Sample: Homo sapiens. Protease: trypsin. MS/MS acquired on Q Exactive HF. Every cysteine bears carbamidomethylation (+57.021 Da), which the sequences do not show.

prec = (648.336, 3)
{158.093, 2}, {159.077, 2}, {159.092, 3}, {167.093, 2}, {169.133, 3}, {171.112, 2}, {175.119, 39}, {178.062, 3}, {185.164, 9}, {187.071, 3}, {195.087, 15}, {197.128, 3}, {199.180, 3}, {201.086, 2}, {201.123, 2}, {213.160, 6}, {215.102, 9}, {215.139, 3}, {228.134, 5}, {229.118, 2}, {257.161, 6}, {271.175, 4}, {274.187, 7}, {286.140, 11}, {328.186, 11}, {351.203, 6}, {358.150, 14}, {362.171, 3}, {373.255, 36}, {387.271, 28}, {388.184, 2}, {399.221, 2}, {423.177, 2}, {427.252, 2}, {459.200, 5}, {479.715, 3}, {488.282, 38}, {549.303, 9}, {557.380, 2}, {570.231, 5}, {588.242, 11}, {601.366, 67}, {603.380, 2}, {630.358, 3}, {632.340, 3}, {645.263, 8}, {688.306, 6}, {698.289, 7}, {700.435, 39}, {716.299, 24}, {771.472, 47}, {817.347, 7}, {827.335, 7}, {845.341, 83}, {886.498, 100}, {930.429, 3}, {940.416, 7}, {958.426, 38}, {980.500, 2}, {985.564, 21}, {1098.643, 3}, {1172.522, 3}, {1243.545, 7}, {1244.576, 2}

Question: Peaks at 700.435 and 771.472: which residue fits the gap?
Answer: The separation is 71.037, consistent with alanine (A) at residue mass 71.037.

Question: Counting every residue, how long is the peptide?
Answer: Peptide length = 18 residues.

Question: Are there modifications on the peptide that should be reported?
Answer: Modifications to report: none.

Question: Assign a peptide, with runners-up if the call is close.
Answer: GHYTEGAELVDAVLDVVR
Assignment confidence: confident

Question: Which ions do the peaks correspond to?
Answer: {"158.093": "y1-NH3", "159.077": "internal EG-CO", "167.093": "a2", "171.112": "internal AV", "175.119": "y1", "185.164": "internal LV-CO", "187.071": "internal EG", "195.087": "b2", "201.086": "internal AE", "201.123": "internal LD-CO", "213.160": "internal LV", "215.102": "internal VD", "229.118": "internal LD", "257.161": "y2-NH3", "274.187": "y2", "286.140": "internal VDA", "328.186": "internal LVD", "358.150": "b3", "373.255": "y3", "399.221": "internal LVDA", "423.177": "b8 2+", "427.252": "internal VLDV", "459.200": "b4", "479.715": "b9 2+", "488.282": "y4", "570.231": "b5-H2O", "588.242": "b5", "601.366": "y5", "645.263": "b6", "688.306": "a7", "698.289": "b7-H2O", "700.435": "y6", "716.299": "b7", "771.472": "y7", "817.347": "a8", "827.335": "b8-H2O", "845.341": "b8", "886.498": "y8", "930.429": "a9", "940.416": "b9-H2O", "958.426": "b9", "985.564": "y9", "1098.643": "y10", "1172.522": "b11"}

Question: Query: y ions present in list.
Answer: y1, y2, y3, y4, y5, y6, y7, y8, y9 and y10.

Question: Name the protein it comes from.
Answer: Tubulin beta-4A chain (TUBB4A, P04350), residues 104 to 121; the same sequence is also encoded elsewhere (other genes: 1).

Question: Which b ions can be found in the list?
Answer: b2, b3, b4, b5, b6, b7, b8, b9 and b11.